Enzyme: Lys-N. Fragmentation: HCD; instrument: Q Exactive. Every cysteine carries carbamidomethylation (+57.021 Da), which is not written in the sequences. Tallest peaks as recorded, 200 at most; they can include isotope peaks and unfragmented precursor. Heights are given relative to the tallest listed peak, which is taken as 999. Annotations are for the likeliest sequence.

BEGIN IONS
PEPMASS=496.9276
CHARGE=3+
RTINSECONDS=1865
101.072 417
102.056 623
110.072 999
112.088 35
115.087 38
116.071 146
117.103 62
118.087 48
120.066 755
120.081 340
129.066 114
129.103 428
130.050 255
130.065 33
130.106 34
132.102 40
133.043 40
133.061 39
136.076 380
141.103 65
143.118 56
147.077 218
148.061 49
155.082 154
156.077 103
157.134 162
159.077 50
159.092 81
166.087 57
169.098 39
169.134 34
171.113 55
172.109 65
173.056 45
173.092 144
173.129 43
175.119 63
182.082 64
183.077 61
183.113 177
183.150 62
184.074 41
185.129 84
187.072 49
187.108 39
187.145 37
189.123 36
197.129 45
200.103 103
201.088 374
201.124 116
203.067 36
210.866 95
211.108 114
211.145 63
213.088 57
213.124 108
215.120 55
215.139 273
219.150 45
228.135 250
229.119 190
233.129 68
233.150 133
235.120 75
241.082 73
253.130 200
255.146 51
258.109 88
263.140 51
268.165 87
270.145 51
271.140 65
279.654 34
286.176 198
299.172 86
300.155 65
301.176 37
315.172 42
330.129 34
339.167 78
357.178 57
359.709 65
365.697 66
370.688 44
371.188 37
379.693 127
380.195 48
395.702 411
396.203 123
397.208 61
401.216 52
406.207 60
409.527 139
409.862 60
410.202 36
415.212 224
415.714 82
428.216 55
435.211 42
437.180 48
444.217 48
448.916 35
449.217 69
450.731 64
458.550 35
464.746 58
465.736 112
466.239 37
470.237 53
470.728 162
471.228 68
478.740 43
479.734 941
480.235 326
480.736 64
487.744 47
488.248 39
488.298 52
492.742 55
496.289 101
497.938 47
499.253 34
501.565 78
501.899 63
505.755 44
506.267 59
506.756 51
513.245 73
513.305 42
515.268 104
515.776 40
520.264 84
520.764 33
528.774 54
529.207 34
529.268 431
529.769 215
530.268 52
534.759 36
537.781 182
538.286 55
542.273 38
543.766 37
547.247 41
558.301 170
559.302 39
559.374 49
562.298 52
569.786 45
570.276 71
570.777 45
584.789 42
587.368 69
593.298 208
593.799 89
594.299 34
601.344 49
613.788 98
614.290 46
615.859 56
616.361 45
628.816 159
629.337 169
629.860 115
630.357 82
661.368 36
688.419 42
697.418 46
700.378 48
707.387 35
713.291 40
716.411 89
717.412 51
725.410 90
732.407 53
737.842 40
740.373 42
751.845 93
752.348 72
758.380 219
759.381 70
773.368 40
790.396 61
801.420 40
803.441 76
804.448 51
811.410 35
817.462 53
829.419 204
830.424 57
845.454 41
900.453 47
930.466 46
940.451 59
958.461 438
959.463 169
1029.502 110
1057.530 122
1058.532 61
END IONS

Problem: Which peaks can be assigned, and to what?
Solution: 120.066 (y1); 233.150 (y2); 558.301 (b5); 279.654 (b5++); 629.337 (b6); 315.172 (b6++); 758.380 (b7); 379.693 (b7++); 829.419 (b8); 415.212 (b8++); 958.461 (b9); 479.734 (b9++); 1057.530 (b10); 529.268 (b10++); 593.298 (b11++); 628.816 (b12++); 102.056 (y1-H2O); 215.139 (y2-H2O); 286.176 (y3-H2O); 513.305 (y5-H2O); 271.140 (b5-NH3++); 740.373 (b7-H2O); 370.688 (b7-H2O++); 811.410 (b8-H2O); 406.207 (b8-H2O++); 940.451 (b9-H2O); 470.728 (b9-H2O++); 520.264 (b10-H2O++); 584.789 (b11-NH3++); 601.344 (a6); 801.420 (a8); 930.466 (a9); 299.172 (internal VQA); 300.155 (internal AEV); 330.129 (internal EAE); 339.167 (internal EVQ-H2O); 357.178 (internal EVQ); 428.216 (internal AEVQ); 101.072 (imm(Q)); 112.088 (imm(R-NH3)); 371.188 (b7-H2O++ 13C); 380.195 (b7++ 13C); 415.714 (b8++ 13C); 471.228 (b9-H2O++ 13C); 480.235 (b9++ 13C); 480.736 (b9++ 13C2); 520.764 (b10-H2O++ 13C); 529.769 (b10++ 13C); 530.268 (b10++ 13C2); 559.302 (b5 13C); 593.799 (b11++ 13C); 594.299 (b11++ 13C2); 759.381 (b7 13C); 830.424 (b8 13C); 959.463 (b9 13C); 1058.532 (b10 13C)

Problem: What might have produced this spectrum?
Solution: KRASDAEAEVQALT (99%)

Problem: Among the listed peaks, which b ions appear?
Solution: b5, b6, b7, b8, b9, b10, b11 and b12.

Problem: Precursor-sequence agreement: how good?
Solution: Theory gives m/z 496.9266; the error is then +2.0 ppm.